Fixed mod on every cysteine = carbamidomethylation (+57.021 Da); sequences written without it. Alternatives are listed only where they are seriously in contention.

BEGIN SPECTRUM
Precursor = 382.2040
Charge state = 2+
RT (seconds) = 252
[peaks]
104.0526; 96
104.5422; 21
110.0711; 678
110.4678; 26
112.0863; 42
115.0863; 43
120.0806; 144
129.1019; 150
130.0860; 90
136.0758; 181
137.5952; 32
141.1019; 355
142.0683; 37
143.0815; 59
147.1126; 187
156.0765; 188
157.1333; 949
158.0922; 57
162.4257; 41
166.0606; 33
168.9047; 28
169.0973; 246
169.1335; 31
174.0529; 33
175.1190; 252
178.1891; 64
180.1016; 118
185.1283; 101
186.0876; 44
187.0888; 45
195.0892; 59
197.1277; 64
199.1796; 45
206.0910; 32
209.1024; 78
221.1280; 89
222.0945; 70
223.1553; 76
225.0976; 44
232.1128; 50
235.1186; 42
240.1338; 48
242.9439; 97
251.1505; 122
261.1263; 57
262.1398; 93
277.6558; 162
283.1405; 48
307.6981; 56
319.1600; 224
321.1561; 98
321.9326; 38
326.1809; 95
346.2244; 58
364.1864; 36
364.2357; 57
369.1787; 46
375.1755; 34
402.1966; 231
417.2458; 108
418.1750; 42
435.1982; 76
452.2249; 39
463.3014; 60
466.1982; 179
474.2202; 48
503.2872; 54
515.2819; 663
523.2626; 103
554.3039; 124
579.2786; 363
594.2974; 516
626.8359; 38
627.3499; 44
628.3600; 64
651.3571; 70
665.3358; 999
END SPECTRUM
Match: ALLM[Oxidation]GDK 0.50 or AILM[Oxidation]GDK 0.50
Observed mass: 762.393 Da
Ion assignments for the leading candidate: imm(M) (104.0526), y1-H2O (129.1019), y1-NH3 (130.0860), y1 (147.1126), a2 (157.1333), b2 (185.1283), y2 (262.1398), y3 (319.1600), y4-CH4SO (402.1966), y4 (466.1982), y5-CH4SO (515.2819), y5 (579.2786)

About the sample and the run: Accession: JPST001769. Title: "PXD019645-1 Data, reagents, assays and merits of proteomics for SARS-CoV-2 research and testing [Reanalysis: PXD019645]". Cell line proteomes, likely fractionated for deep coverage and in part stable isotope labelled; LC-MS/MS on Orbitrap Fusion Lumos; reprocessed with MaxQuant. Protease: trypsin. The instrument used was Orbitrap Fusion Lumos.